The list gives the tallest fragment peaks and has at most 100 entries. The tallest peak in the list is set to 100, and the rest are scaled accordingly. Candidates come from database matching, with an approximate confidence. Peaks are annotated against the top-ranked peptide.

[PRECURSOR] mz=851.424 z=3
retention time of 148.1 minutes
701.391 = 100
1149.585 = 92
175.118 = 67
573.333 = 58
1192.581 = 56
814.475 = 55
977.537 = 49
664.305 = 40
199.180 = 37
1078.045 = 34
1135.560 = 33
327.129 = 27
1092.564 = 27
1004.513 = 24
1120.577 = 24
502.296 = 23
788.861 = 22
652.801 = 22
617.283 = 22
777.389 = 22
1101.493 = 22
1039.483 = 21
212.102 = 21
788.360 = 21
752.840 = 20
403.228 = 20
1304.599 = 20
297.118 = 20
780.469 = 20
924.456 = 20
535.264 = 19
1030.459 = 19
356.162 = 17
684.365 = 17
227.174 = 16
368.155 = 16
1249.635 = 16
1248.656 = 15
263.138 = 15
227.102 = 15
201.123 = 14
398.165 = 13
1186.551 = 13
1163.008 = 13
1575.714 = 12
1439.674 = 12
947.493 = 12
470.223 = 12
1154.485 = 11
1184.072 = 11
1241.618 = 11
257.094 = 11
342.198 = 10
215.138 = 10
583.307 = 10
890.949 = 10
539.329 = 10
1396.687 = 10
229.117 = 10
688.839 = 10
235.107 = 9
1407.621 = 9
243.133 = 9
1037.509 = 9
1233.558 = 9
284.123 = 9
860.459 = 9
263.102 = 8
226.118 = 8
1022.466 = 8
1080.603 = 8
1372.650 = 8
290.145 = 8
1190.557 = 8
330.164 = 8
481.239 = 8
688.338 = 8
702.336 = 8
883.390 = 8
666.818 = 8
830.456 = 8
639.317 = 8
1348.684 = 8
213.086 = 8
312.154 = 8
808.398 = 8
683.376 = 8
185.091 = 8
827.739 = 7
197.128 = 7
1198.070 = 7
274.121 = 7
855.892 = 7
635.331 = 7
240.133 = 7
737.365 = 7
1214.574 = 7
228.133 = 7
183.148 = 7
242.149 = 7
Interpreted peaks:
| m/z | ion |
|---|---|
| 175.118 | y1+ +R |
| 290.145 | y2+ +D |
| 403.228 | y3+ +L |
| 502.296 | y4+ +V |
| 573.333 | y5+ +A |
| 701.391 | y6+ +Q |
| 814.475 | y7+ +I |
| 977.537 | y8+ +Y |
| 1092.564 | y9+ +D |
| 1149.585 | y10+ +G |
| 1248.656 | y11+ +V |
| 890.949 | y15++ |
| 947.493 | y16++ +L |
| 1004.513 | y17++ +N |
| 1078.045 | y18++ +F |
| 1135.560 | y19++ +D |
| 1192.581 | y20++ +N |
| 827.739 | y21+++ +P |
| 398.165 | b4+ |
| 1190.557 | b10+ |
| 1304.599 | b11+ +N |
| 652.801 | b11++ |
| 702.336 | b12++ +V |
| 1575.714 | b14+ +GD |
| 788.360 | b14++ |
| 683.376 | y6-H2O+ |
| 684.365 | y6-NH3+ |
| 342.198 | y6-H2O++ |
| 1184.072 | y20-NH3++ |
| 201.123 | LD-CO internal |
| 212.102 | PN internal |
| 228.133 | NL internal |
| 229.117 | LD internal |
| 235.107 | DF-CO internal |
| 242.149 | IQ internal |
| 263.102 | DF internal |
| 327.129 | PND internal |
| 788.861 | b14++ isotope |
Match: APNDFNLRDFNVGDYIQAVLDR (confident)
Chemical formula: C113H170N32O36; Observed mass: 2551.250 Da; Stretches of unproven order: R8-F10

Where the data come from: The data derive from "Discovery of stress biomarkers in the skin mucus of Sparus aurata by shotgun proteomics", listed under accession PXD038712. Origin (species): Sparus aurata. The protease used was trypsin. Tandem mass spectra were obtained on Q Exactive.